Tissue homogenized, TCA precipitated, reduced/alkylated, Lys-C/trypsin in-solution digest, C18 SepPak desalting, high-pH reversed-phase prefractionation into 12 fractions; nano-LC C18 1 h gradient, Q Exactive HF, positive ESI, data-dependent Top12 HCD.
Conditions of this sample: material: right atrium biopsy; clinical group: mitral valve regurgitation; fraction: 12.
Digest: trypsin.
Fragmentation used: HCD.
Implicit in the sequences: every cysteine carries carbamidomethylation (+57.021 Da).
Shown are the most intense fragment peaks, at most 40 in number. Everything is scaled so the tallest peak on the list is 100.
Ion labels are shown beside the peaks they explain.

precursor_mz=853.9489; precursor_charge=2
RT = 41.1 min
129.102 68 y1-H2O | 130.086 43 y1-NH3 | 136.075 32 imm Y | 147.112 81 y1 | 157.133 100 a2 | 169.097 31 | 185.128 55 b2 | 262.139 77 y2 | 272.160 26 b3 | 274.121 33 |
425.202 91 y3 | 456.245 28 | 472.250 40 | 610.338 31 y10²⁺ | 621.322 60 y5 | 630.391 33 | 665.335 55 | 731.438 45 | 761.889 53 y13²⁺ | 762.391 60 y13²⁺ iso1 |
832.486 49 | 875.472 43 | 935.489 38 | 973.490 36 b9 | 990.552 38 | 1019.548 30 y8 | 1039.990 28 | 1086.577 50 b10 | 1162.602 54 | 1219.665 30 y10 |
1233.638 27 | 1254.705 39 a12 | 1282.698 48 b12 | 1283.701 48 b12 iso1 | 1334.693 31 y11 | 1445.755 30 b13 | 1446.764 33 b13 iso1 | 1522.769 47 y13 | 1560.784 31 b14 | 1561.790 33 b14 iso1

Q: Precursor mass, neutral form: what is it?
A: (m/z − 1.00728) × 2 = 1705.883 Da.

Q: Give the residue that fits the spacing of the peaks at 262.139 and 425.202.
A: Here the gap is 163.063, a match for tyrosine (Y) with its residue mass of 163.063.

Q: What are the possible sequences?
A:
1. ALSTDSIERLPVYN[Deamidated]K 0.99

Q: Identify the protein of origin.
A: [Pyruvate dehydrogenase (acetyl-transferring)] kinase isozyme 1, mitochondrial (PDK1, Q15118), residues 391 to 405.

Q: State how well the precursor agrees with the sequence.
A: The calculated m/z equals 853.9516; accordingly, the error equals -3.2 ppm.

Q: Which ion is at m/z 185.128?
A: The signal at m/z 185.128 corresponds to b2, namely the first 2 residues (AL), charge 1+.

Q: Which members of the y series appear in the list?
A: y1, y2, y3, y5, y8, y10, y11 and y13.